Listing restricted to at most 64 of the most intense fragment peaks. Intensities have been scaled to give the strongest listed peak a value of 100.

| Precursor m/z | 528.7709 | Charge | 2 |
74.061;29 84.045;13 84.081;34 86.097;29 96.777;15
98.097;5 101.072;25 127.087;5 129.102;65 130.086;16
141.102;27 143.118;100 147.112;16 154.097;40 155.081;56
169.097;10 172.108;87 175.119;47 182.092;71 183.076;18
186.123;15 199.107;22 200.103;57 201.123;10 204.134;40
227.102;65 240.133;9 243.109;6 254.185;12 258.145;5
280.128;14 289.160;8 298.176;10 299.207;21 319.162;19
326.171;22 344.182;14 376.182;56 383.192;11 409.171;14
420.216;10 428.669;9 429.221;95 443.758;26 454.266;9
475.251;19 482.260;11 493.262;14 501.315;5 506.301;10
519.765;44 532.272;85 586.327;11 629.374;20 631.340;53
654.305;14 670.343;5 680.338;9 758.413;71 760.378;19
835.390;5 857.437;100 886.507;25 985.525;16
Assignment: QAPEVGVGD[Carbamidomethyl]K
Est. probability: 0.75
Peak identities: 857.437 y8, 429.221 y8 2+, 172.108 a2, 532.272 y5, 182.092 b2-H2O, 227.102 internal-PE, 129.102 y1-H2O, 200.103 b2, 376.182 y3, 631.340 y6, 519.765 p-H2O 2+, 84.081 immonium K-NH3, 141.102 internal-AP-CO, 101.072 a1, 326.171 internal-PEV, 199.107 internal-PE-CO, 760.378 y7, 475.251 y4, 319.162 y2, 183.076 b2-NH3, 147.112 y1, 130.086 y1-NH3, 280.128 b3-NH3, 409.171 b4-NH3, 84.045 immonium E-H2O, 482.260 internal-PEVGV, 383.192 internal-PEVG, 420.216 y8-H2O 2+, 169.097 internal-AP

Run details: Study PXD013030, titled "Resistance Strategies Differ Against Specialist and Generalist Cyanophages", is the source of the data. Conditions of this sample: organism: Synechococcus; treatment: cyanophage infection. The sample was digested using trypsin. Recorded with HCD fragmentation (instrument: Q Exactive).